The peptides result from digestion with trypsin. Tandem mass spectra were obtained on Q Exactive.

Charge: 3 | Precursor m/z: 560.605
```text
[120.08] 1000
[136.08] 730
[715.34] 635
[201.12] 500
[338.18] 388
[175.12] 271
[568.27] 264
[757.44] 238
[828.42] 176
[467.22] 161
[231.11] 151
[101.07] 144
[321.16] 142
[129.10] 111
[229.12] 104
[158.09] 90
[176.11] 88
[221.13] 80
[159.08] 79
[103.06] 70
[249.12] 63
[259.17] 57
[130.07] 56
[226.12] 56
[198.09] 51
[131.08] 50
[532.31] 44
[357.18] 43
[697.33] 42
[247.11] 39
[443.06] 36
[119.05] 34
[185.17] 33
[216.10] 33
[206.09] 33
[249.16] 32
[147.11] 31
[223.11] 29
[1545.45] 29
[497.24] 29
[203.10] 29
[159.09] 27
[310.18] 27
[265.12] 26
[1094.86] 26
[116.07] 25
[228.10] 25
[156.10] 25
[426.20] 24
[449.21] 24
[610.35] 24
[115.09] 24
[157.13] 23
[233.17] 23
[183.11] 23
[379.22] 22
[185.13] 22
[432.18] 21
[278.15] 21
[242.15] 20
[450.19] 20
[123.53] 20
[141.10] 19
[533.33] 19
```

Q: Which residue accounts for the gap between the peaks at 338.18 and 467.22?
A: That is a gap of 129.04, so it matches glutamate (E) (residue mass 129.04).

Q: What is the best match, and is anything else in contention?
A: DLQSASSYIFTEYR
Certainty: almost certain

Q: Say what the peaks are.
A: 101.07 [immonium Q] | 120.08 [immonium F] | 131.08 [internal-SA-CO] | 136.08 [immonium Y] | 158.09 [y1-NH3] | 159.08 [internal-SA] | 175.12 [y1] | 198.09 [internal-QS-H2O] | 201.12 [a2] | 216.10 [internal-QS] | 221.13 [internal-FT-CO] | 229.12 [b2] | 231.11 [internal-FT-H2O] | 242.15 [internal-LQ] | 249.12 [internal-FT] | 321.16 [y2-NH3] | 338.18 [y2] | 357.18 [b3] | 426.20 [b4-H2O] | 449.21 [y3-H2O] | 450.19 [y3-NH3] | 467.22 [y3] | 497.24 [b5-H2O] | 568.27 [y4] | 697.33 [y5-H2O] | 715.34 [y5] | 828.42 [y6]

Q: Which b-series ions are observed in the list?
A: b2 and b3.

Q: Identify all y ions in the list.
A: y1, y2, y3, y4, y5 and y6.